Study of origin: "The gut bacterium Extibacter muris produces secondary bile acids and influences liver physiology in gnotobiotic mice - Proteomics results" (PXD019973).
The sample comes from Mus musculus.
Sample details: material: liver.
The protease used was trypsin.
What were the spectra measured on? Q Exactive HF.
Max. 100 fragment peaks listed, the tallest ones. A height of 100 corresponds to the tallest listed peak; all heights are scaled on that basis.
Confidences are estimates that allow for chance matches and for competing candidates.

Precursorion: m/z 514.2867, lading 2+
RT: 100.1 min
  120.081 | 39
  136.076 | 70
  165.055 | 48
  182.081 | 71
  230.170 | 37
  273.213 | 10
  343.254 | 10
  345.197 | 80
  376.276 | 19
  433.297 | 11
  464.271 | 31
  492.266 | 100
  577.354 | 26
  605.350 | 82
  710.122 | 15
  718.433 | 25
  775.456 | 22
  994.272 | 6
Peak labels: 182.081 is y1, 345.197 is b1, 492.266 is b2, 605.350 is b3, 718.433 is b4, 775.456 is b5, 464.271 is a2, 577.354 is a3, 120.081 is imm(F), 136.076 is imm(Y), 230.170 is whole tag
Sequence: [TMT6plex]-DFLLGAY (almost certain, 99%)
PTMs: a TMT 6/10/11-plex tag on the N-terminus; Molecular formula: C47[13C]4H75N8[15N]O13; Calculated monoisotopic mass: 1026.5589 Da; Precursor error: -0.0 ppm; Backbone bonds with an ion: 6 of 6; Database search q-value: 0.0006; From protein: Bifunctional epoxide hydrolase 2 (Ephx2, P34914); Taxon: Mus musculus; Observed mass: 1026.559 Da